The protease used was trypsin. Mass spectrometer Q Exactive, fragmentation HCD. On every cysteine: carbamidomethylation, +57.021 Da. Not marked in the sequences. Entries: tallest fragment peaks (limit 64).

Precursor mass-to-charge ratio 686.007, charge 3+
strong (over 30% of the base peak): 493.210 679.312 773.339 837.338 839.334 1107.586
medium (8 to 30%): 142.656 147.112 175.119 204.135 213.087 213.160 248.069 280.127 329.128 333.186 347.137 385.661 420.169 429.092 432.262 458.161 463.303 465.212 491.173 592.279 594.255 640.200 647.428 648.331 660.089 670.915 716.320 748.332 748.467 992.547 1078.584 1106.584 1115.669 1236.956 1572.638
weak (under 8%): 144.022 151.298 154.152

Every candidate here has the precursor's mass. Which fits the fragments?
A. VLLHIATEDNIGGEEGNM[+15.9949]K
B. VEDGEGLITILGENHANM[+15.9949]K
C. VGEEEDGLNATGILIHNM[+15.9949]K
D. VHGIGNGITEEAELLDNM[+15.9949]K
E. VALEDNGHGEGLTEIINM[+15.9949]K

VLLHIATEDNIGGEEGNM[+15.9949]K, choice A. b and y ions matched in the spectrum: 10 for A, 1 for B, 1 for C, 1 for D and 1 for E.

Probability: 0.99
Peaks accounted for: 837.338: y8, 773.339: y8-CH4SO, 1107.586: b10 iso1, 1106.584: b10, 594.255: y5, 647.428: b6, 992.547: b9, 748.467: b7, 1078.584: a10, 463.303: b4, 716.320: y7-CH4SO, 465.212: y4, 213.160: b2, 147.112: y1